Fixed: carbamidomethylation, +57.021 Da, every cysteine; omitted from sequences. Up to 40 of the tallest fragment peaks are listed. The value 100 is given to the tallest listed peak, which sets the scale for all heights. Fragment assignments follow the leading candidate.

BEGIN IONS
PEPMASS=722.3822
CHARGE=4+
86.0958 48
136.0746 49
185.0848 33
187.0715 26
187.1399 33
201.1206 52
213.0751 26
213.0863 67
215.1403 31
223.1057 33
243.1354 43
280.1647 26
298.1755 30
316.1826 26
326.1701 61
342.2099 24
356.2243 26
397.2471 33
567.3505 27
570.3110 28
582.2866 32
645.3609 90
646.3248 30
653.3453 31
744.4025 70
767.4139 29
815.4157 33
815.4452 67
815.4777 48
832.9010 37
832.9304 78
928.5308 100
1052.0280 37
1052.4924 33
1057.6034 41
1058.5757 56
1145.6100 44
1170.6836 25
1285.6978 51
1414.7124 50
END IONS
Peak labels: 744.4025 = y6 | 815.4452 = y7 +A | 928.5308 = y8 +L | 1170.6836 = y10 +LE | 1285.6978 = y11 +D | 1414.7124 = y12 +E | 832.9304 = y14 2+ +SY | 1052.0280 = y18 2+ | 215.1403 = b2 +TL | 316.1826 = b3 +T | 570.3110 = y4-H2O | 298.1755 = b3-H2O | 397.2471 = b4-H2O | 567.3505 = b6-H2O | 767.4139 = b8-NH3 | 187.1399 = a2 | 201.1206 = TV internal | 213.0863 = PD internal | 326.1701 = PDL internal | 86.0958 = imm. L/I | 136.0746 = imm. Y
Top candidate: TLTVLGAQPDLLSYEDLELAVGHLYR
Match confidence: fairly confident
PTMs: none | Molecular formula: C131H208N32O41 | Mass error: -6.2 ppm | Share of listed intensity explained: 58% | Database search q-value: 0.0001 | Order not fixed by the main ion series: T1-L2, V4-Q8, P9-L12, S13-Y14, L17-E18, V21-R26

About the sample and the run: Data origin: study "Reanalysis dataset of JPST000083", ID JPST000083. The sample analysed here came from Homo sapiens. Deep proteome profiling of a human induced pluripotent stem cell line by single-shot LC-MS/MS on a two-meter monolithic silica C18 capillary column without prefractionation. there are no experimental groups. Sample conditions: strain: 414C2 induced pluripotent stem cell line; material: cells. Digestion: trypsin. Instrument: TripleTOF 5600.